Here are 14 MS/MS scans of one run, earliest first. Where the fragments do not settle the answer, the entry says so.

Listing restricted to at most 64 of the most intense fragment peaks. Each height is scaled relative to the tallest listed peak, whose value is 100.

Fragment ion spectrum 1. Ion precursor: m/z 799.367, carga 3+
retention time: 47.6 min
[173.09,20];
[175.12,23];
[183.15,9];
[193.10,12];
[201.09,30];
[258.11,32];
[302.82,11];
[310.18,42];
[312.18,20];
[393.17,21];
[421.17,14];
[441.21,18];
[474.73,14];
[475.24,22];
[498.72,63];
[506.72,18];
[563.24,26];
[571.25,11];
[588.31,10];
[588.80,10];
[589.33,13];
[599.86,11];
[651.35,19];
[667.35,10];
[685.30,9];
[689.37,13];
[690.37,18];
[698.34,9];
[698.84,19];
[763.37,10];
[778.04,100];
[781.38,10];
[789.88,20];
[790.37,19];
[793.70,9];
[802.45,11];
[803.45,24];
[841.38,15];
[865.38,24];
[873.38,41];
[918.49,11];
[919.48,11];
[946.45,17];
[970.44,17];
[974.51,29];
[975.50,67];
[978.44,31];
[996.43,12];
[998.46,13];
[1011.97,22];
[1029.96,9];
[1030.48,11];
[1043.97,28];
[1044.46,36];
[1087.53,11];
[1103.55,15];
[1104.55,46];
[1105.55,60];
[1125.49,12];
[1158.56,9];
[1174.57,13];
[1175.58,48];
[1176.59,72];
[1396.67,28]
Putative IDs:
  RRGHNEMDEPM(ox)FTQPLMYK - 0.70
  RRGHNEM(ox)DEPMFTQPLMYK - 0.15
Marked peaks for the leading candidate:
y2: 310.18
y3: 441.21
y5: 651.35
y9: 1174.57
b8: 996.43
b8 2+: 498.72
b9: 1125.49
b9 2+: 563.24
b11 2+: 685.30
b14 2+: 873.38
b16 2+: 978.44
b17 2+: 1043.97
p-CH4SO 3+: 778.04
p-NH3 3+: 793.70

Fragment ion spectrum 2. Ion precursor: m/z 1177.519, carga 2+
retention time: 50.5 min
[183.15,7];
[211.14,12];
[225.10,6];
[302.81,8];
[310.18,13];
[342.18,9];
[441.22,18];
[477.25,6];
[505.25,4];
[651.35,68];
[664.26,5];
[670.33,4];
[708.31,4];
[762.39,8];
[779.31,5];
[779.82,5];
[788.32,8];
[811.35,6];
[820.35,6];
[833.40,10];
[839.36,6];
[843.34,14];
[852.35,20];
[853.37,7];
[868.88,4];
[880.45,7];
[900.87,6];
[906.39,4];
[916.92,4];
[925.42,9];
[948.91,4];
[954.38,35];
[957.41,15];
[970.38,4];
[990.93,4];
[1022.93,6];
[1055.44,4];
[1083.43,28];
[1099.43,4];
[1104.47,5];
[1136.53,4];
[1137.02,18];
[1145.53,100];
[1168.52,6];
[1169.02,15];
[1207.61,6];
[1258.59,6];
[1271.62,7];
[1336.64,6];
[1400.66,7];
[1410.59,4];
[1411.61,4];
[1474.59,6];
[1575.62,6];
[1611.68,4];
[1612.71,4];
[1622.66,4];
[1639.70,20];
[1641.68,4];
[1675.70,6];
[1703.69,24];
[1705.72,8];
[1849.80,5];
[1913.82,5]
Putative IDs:
  RNGHNEMDEPM(ox)FTQPLMYK - 0.99
Marked peaks:
y2: 310.18
y3: 441.22
y5: 651.35
y7: 880.45
y10: 1271.62
y11: 1400.66
b6: 708.31
b7: 839.36
b8: 954.38
b9: 1083.43
b11 2+: 664.26
b12: 1474.59
b13: 1575.62
b13 2+: 788.32
b14: 1703.69
b14 2+: 852.35
b15 2+: 900.87
b16: 1913.82
b16 2+: 957.41
b17 2+: 1022.93
b18 2+: 1104.47
y6-NH3: 762.39
y10-CH4SO: 1207.61
b12-CH4SO: 1410.59
b13-H2O 2+: 779.31
b14-CH4SO: 1639.70
b14-H2O 2+: 843.34
b16-NH3 2+: 948.91
a9: 1055.44
a14: 1675.70
p-CH4SO 2+: 1145.53
p-H2O 2+: 1168.52
p-NH3 2+: 1169.02
int. PL-CO: 183.15
int. PL: 211.14
int. PLM: 342.18
int. PLMY: 505.25

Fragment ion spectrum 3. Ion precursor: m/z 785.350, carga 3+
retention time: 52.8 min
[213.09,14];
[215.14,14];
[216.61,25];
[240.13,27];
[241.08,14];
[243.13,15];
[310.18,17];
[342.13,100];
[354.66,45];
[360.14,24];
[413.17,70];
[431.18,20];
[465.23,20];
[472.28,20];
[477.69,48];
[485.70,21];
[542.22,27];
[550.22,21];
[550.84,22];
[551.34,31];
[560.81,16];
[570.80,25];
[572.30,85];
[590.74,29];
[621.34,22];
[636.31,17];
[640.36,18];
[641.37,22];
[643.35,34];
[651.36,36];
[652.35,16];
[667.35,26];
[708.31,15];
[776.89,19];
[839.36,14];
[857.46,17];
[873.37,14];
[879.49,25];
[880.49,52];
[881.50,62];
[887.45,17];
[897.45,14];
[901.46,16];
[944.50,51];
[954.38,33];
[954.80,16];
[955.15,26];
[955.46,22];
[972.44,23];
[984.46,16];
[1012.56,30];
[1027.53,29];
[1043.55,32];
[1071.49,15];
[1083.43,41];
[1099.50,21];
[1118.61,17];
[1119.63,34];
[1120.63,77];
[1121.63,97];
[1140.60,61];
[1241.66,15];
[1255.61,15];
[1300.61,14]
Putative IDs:
  RNGHNEMDEPM(ox)FTQPLMYK - 0.98
Marked peaks:
y2: 310.18
y5: 651.36
y8: 1027.53
y10 2+: 636.31
b4: 465.23
b6: 708.31
b6 2+: 354.66
b7: 839.36
b8: 954.38
b8 2+: 477.69
b9: 1083.43
b9 2+: 542.22
b10 2+: 590.74

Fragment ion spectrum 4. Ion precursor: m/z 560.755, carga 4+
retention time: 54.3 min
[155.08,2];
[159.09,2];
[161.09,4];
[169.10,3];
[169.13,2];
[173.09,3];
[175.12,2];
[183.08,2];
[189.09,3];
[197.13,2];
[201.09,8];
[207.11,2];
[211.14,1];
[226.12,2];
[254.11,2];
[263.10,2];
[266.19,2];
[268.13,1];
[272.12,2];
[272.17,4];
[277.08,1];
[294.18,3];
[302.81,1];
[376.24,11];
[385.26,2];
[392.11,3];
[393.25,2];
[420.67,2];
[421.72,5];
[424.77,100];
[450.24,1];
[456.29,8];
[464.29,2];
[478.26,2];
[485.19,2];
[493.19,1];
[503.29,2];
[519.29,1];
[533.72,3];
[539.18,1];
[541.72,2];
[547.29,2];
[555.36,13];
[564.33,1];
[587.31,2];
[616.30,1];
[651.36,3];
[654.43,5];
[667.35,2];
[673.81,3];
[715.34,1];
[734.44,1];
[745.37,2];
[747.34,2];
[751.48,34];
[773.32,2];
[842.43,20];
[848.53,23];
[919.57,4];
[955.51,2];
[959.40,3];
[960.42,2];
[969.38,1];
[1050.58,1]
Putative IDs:
  RGHNEMDEPM(ox)FTQPLMYK - 0.35
  RGHNEMDEPMFTQPLM(ox)YK - 0.25
Marked peaks for the leading candidate:
y5: 651.36
b7 2+: 420.67
b8: 969.38
b8 2+: 485.19
b9 2+: 533.72
p 3+: 747.34
Likely also present: EAAPPVVAIPR (2+), giving y1 175.12, b2 201.09, b3 272.12, y2 272.17, y3 385.26, y4 456.29, y5 555.36, y6 654.43, y7 751.48, y8 848.53, y9 919.57

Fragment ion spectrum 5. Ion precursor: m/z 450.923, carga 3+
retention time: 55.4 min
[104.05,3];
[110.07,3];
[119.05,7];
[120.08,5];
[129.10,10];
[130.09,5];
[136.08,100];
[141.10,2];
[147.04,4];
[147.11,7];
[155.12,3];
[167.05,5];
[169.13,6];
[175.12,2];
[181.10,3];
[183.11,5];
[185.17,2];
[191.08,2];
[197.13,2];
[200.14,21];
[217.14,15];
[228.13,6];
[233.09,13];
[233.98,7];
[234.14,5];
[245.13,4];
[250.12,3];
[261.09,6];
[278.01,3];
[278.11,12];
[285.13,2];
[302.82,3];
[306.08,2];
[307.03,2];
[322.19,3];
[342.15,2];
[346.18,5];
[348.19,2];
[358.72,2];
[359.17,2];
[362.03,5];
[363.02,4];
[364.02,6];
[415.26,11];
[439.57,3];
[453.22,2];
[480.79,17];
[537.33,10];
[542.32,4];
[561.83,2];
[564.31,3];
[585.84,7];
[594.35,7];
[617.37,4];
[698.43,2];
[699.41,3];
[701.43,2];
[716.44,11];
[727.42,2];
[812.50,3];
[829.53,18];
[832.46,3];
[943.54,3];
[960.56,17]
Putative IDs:
  YNIMLVRLNSK - 0.99
Marked peaks:
y1: 147.11
y2: 234.14
y3: 348.19
y5: 617.37
y6: 716.44
y6 2+: 358.72
y7: 829.53
y7 2+: 415.26
y8: 960.56
y8 2+: 480.79
y9 2+: 537.33
y10 2+: 594.35
b2: 278.11
y1-H2O: 129.10
y1-NH3: 130.09
y6-H2O: 698.43
y6-NH3: 699.41
y7-NH3: 812.50
y8-NH3: 943.54
y10-NH3 2+: 585.84
b2-NH3: 261.09
a2: 250.12
int. NI-CO: 200.14
int. IM-CO: 217.14
int. NI: 228.13
int. IM: 245.13
int. NIM: 359.17
Imm-M: 104.05
Imm-Y: 136.08

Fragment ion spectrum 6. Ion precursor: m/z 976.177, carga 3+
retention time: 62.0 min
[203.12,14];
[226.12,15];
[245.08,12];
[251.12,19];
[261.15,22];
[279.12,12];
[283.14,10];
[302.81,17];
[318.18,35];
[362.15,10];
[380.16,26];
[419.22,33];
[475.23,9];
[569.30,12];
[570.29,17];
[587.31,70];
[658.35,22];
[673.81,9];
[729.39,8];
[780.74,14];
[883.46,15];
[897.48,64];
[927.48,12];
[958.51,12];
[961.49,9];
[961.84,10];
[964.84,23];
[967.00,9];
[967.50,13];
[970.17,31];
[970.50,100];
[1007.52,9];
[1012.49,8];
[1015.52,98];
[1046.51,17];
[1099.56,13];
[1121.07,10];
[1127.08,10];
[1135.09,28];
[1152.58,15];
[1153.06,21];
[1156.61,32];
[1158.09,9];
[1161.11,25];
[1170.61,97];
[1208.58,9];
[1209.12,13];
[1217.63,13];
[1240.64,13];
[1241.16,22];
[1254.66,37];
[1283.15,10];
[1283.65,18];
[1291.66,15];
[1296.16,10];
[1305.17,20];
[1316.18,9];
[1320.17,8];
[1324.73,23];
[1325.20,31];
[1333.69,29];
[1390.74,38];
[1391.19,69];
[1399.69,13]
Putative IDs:
  FMTLLGHSRPIWYVGRDPAAAPATGNK - 0.90
Marked peaks:
y2: 261.15
y3: 318.18
y4: 419.22
y6: 587.31
y7: 658.35
y8: 729.39
y10: 897.48
y11: 1012.49
y22 2+: 1161.11
y23 2+: 1217.63
y25 2+: 1324.73
b2: 279.12
b3: 380.16
b17 2+: 1015.52
b19 2+: 1099.56
b20 2+: 1135.09
b21 2+: 1170.61
b23 2+: 1254.66
b24 2+: 1305.17
b25 2+: 1333.69
y6-H2O: 569.30
y6-NH3: 570.29
y13-NH3: 1208.58
y22-NH3 2+: 1152.58
y23-NH3 2+: 1209.12
y25-NH3 2+: 1316.18
b3-H2O: 362.15
b4-H2O: 475.23
b24-H2O 2+: 1296.16
a2: 251.12
p-H2O 3+: 970.17
p-NH3 3+: 970.50

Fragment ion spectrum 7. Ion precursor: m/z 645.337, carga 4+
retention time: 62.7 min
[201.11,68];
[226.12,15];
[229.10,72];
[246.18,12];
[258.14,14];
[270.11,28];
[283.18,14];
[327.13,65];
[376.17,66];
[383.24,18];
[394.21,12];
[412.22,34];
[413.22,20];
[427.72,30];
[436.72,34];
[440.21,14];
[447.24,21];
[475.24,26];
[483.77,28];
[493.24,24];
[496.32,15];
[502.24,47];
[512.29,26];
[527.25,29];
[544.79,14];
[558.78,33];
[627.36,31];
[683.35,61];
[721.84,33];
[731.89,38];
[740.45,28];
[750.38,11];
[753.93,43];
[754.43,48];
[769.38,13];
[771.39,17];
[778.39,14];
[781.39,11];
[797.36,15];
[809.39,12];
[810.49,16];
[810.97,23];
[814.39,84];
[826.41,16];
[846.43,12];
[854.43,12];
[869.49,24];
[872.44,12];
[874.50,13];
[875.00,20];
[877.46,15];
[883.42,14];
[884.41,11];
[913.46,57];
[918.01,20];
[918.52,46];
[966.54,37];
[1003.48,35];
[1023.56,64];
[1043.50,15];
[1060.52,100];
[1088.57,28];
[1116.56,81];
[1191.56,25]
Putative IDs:
  YGGRHTVTMIPGDGIGPELMLHVK - 0.99
Marked peaks:
y2: 246.18
y3: 383.24
y4: 496.32
y5: 627.36
y6: 740.45
y7: 869.49
y8: 966.54
y8 2+: 483.77
y9: 1023.56
y9 2+: 512.29
y14 2+: 731.89
b7: 771.39
b8: 872.44
b8 2+: 436.72
b9: 1003.48
b9 2+: 502.24
b10: 1116.56
b10 2+: 558.78
b14 2+: 721.84
b15 2+: 778.39
b8-H2O: 854.43
b8-H2O 2+: 427.72
b9-H2O 2+: 493.24
b15-H2O 2+: 769.38
a10: 1088.57
int. PGD: 270.11
int. PGDG: 327.13
int. PGDGI: 440.21

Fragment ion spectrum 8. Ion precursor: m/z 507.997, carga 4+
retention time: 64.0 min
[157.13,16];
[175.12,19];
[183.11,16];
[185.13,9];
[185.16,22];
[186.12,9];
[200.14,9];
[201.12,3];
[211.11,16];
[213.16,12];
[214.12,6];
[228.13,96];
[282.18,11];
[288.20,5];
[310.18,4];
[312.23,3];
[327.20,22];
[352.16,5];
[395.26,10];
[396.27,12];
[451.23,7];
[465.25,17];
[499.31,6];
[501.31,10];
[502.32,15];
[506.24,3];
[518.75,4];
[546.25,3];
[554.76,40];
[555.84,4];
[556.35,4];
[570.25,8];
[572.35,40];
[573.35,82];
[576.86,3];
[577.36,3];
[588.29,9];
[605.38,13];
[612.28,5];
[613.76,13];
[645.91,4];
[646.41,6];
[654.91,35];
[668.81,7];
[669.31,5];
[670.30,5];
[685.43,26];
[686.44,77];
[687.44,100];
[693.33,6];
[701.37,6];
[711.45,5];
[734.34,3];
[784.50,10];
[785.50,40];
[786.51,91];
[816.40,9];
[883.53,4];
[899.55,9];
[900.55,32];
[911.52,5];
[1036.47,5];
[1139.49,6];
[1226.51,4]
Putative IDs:
  HVDIPMLDPYREEMAGR - 0.90
Marked peaks:
y1: 175.12
y8 2+: 506.24
y9 2+: 554.76
y10 2+: 612.28
y11 2+: 668.81
y12 2+: 734.34
b3: 352.16
b4: 465.25
b6: 693.33
y9-NH3 2+: 546.25

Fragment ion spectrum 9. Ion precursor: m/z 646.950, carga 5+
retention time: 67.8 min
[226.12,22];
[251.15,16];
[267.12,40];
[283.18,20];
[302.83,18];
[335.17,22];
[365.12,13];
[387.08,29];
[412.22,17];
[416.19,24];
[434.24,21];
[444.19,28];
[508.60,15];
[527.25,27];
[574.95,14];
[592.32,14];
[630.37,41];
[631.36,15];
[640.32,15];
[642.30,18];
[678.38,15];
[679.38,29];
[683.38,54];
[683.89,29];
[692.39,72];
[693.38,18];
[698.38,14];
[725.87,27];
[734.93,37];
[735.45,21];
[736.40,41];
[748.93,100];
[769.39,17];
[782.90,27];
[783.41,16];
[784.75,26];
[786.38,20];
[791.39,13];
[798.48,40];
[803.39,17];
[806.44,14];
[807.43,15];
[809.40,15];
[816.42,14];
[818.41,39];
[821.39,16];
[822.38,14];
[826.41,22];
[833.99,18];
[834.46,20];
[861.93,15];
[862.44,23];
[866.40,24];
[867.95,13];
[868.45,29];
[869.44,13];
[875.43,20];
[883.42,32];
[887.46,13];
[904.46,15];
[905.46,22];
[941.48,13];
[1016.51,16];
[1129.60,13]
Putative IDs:
  INRVTDRNITLSLVANPSHLEAADPVVMGK - 0.90
Marked peaks:
y3: 335.17
y4: 434.24
y6: 630.37
y8: 816.42
y9: 887.46
y10: 1016.51
y11: 1129.60
y14 2+: 725.87
y15 2+: 782.90
y16 2+: 818.41
y17 2+: 867.95
y20 3+: 683.38
b10 2+: 592.32
b12 2+: 692.39
b13 2+: 748.93
b14 2+: 798.48
b15 2+: 833.99
y9-H2O: 869.44
y16-H2O 2+: 809.40

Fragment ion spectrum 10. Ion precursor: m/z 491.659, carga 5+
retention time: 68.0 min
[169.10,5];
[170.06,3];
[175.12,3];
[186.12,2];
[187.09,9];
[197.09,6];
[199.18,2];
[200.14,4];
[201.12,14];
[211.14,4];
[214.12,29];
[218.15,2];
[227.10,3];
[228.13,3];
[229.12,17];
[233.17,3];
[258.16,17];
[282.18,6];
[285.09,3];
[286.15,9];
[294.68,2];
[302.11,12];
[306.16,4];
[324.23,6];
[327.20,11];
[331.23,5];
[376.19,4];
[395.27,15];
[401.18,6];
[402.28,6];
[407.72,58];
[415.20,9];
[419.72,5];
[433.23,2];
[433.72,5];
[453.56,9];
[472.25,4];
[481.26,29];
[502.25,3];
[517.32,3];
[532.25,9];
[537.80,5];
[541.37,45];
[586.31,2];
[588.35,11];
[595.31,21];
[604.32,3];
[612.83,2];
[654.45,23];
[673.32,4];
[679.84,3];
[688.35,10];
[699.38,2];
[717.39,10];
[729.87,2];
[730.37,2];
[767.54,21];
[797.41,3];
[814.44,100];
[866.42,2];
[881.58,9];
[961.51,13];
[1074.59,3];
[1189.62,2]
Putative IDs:
  QGGLRFSHLLDQVSRIDPEMR - 0.90
Marked peaks:
y1: 175.12
y2: 306.16
y4: 532.25
y8 2+: 502.25
y11 2+: 673.32
y12 2+: 729.87
b11 2+: 612.83
b8-NH3: 866.42
b8-H2O 2+: 433.23
b8-NH3 2+: 433.72
b11-NH3 2+: 604.32
b13-H2O 2+: 717.39
y12 2+ isotope: 730.37
Likely also present: VWDLFPEADKVR (3+), giving b2 286.15, b3 401.18, y3 402.28, y5 588.35, y7 814.44, y8 961.51, y9 1074.59, y10 1189.62

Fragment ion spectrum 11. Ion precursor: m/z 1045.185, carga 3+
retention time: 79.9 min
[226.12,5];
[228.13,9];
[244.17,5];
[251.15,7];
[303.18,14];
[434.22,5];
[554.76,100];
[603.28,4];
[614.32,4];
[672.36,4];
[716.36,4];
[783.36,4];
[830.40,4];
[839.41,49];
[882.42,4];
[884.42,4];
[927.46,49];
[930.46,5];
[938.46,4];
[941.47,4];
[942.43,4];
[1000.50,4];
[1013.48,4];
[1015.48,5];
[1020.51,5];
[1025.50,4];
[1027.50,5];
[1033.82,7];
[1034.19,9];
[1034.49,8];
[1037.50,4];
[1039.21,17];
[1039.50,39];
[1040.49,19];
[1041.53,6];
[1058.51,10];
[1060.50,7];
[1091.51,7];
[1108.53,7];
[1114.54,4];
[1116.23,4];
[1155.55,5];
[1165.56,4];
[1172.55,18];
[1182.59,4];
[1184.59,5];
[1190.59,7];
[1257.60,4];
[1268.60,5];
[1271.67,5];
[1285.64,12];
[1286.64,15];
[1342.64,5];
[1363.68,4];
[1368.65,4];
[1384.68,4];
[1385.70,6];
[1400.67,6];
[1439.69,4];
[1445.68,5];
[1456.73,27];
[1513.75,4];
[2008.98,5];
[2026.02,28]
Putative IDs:
  QVFGAFGEIRHVDIPMLDPYREEMAGR - 0.60
Marked peaks:
y3: 303.18
y4: 434.22
y9 2+: 554.76
y14 2+: 839.41
b2: 228.13
b13: 1456.73
b18: 2026.02
y23-H2O 2+: 1342.64
b18-NH3: 2008.98
p-NH3 3+: 1039.50

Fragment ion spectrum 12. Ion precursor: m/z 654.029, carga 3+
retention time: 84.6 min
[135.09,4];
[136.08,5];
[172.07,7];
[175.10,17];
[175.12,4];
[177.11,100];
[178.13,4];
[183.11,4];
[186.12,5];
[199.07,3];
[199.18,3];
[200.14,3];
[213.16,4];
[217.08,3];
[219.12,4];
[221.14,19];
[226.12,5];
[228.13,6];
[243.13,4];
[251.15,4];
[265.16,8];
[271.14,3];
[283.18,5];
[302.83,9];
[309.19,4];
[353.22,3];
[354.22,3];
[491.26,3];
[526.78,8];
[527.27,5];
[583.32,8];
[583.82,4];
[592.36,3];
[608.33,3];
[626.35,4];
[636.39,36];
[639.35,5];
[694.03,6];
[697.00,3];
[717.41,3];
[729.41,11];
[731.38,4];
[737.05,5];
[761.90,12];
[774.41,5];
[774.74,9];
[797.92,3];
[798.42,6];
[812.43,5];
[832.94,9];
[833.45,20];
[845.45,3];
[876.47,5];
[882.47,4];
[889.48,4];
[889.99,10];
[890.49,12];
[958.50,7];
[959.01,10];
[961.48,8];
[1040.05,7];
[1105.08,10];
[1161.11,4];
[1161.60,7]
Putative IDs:
  EKAPSIIFIDELDAIGTK - 0.40
Marked peaks:
y7: 717.41
y9: 961.48
b6: 626.35
b6-H2O: 608.33

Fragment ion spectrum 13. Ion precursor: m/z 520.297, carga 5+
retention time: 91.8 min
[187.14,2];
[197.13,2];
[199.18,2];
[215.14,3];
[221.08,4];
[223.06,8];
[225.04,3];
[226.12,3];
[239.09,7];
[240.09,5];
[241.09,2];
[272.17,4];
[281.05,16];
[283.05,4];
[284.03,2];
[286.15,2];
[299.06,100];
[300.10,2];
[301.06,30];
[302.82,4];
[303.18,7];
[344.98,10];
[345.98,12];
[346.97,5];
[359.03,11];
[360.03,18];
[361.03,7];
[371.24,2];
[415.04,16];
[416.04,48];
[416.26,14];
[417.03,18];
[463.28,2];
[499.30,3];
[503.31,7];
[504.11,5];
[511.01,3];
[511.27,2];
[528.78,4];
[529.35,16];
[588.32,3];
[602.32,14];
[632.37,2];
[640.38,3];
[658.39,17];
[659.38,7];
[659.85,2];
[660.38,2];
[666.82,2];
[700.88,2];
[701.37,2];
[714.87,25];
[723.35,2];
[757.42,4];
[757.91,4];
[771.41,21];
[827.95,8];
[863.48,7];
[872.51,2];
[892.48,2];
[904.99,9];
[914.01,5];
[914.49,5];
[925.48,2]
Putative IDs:
  FQREERPLFPQILATIELLQR - 0.99
Marked peaks:
y2: 303.18
y3: 416.26
y4: 529.35
y5: 658.39
y7: 872.51
b8 2+: 528.78
b9 2+: 602.32
b11 2+: 714.87
b12 2+: 771.41
b13 2+: 827.95
b14 2+: 863.48
b15 2+: 914.01
y2-NH3: 286.15
y5-H2O: 640.38
y8-H2O 2+: 463.28
b7-H2O: 925.48
b15-H2O 2+: 904.99

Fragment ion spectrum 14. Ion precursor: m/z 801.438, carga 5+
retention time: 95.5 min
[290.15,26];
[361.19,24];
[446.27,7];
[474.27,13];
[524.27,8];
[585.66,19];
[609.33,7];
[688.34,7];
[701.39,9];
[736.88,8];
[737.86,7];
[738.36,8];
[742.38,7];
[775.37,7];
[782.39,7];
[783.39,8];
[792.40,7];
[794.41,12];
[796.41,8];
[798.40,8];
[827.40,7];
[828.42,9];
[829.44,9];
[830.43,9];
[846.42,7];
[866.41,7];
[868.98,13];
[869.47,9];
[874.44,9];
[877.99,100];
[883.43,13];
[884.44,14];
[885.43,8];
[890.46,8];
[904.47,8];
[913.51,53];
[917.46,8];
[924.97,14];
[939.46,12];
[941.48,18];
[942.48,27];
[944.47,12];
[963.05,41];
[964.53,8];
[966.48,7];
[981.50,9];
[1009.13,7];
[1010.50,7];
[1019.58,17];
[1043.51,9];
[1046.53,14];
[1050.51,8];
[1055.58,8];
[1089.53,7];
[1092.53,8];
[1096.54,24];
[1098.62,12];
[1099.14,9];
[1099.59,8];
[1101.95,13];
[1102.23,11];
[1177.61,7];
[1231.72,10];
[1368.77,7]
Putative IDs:
  AAFALGGLGSGFASTKEELSALVAPAFAHTSQVLIDKSLK - 0.90
Marked peaks:
y11: 1231.72
y12: 1368.77
y16 2+: 877.99
y16 3+: 585.66
y17 2+: 913.51
y17 3+: 609.33
y18 2+: 963.05
y19 2+: 1019.58
y21 2+: 1098.62
b3: 290.15
b4: 361.19
b5: 474.27
b8: 701.39
b17 2+: 783.39
b19 2+: 904.47
y16-H2O 2+: 868.98
y16-NH3 2+: 869.47
b20-NH3 2+: 939.46
a5: 446.27

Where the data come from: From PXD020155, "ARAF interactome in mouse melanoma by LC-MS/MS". Material from Mus musculus was analysed. The sample: strain: NRAS-mutated mouse melanoma cells; material: cultured melanoma cells; medium: HAM F-12 with 10% fetal bovine serum; extract: anti-ARAF immunoprecipitation, on-bead tryptic digest. Proteolysis: trypsin. The mass spectrometer used was Q Exactive HF-X, with HCD as the fragmentation method.